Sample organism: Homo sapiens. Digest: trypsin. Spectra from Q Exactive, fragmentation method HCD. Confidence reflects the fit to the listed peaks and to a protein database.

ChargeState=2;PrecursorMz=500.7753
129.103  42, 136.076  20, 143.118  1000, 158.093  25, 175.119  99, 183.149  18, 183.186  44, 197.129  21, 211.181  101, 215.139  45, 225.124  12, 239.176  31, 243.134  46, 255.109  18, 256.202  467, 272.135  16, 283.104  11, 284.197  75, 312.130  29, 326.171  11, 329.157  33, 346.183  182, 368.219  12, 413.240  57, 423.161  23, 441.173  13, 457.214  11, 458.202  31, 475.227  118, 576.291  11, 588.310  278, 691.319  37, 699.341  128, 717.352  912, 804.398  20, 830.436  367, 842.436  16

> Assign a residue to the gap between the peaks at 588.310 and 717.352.
Gap of 129.042 observed, consistent with residue mass 129.043 for glutamate (E).

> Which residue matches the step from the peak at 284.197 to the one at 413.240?
The step is 129.043; glutamate (E) has residue mass 129.043 and matches it.

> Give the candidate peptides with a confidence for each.
(+57.02)-IIEIEGNR (confidence 90%)

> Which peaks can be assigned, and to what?
143.118: a1
158.093: y1-NH3
175.119: y1
215.139: int(IE-CO)
225.124: int(IE-H2O)
243.134: int(IE)
256.202: a2
272.135: y2-NH3
284.197: b2
329.157: y3-NH3
346.183: y3
413.240: b3
457.214: y4-H2O
458.202: y4-NH3
475.227: y4
588.310: y5
699.341: y6-H2O
717.352: y6
830.436: y7

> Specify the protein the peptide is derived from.
Filensin (BFSP1, Q12934), residues 312 to 319.

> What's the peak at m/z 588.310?
m/z 588.310 is due to y5, that is, the last 5 residues (IEGNR), charge 1+.

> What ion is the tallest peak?
At m/z 143.118: a1, corresponding to the first residue (I), charge 1+, minus CO.

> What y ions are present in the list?
y1, y3, y4, y5, y6 and y7.